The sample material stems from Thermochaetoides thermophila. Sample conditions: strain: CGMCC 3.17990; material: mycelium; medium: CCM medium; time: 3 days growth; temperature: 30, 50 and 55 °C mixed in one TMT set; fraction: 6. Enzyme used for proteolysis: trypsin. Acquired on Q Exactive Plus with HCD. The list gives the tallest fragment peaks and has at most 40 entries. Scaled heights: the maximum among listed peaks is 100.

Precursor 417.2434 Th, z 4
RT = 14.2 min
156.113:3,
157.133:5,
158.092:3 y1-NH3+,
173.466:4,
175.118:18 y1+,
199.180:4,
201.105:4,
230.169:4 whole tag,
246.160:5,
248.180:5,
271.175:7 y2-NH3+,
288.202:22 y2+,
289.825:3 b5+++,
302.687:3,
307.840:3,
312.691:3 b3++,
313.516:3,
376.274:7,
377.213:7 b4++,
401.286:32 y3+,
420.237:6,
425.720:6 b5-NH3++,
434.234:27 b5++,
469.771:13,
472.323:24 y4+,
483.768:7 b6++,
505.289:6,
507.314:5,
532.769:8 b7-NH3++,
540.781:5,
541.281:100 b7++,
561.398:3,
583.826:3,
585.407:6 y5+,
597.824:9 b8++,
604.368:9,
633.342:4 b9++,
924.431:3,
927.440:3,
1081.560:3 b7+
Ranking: {"[+229.1629]-TRHENVDLAIIR": "99%"}
Mods: a TMT 6/10/11-plex tag on the N-terminus
Molecular formula: C69[13C]4H125N22[15N]O21
Mass error: -4.8 ppm
Intensity explained: 74%
Backbone bonds with an ion: 9 of 11
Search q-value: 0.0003
Taxon: Chaetomium thermophilum